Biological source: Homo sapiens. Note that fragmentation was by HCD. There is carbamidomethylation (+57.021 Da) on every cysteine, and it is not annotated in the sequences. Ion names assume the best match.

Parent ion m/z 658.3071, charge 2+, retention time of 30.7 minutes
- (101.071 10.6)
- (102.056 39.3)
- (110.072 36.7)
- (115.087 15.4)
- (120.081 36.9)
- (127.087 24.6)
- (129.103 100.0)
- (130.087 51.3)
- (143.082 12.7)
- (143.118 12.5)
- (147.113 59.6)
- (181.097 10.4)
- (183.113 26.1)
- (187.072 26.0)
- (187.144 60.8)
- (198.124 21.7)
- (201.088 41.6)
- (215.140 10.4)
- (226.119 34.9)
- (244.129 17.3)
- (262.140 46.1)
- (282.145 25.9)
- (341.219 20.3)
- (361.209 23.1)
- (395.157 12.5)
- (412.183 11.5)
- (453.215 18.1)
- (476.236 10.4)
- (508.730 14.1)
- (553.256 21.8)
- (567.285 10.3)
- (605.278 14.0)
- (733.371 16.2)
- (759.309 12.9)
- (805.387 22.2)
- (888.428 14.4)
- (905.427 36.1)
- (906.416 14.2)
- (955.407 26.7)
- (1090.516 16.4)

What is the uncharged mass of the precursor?
The expression (m/z − 1.00728) × 2 evaluates to 1314.600 Da.

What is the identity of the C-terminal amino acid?
It is lysine (K).

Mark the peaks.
[(147.113, "y1"), (262.140, "y2"), (361.209, "y3"), (476.236, "y4"), (605.278, "y5"), (733.371, "y6"), (905.427, "y8"), (453.215, "y8(2+)"), (553.256, "y10(2+)"), (282.145, "b3"), (955.407, "b9"), (129.103, "y1-H2O"), (130.087, "y1-NH3"), (244.129, "y2-H2O"), (508.730, "y9-H2O(2+)"), (183.113, "a2"), (187.072, "int. EG"), (201.088, "int. AE"), (101.071, "imm(Q)"), (102.056, "imm(E)")]

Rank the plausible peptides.
(pyro)-QVAEGDKEDVDK
Confidence: 0.99

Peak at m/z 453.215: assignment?
The ion y8(2+) gives the peak at m/z 453.215; it corresponds to the last 8 residues (GDKEDVDK), charge 2+.

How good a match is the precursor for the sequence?
We calculate m/z 658.3042, so the error is +4.3 ppm.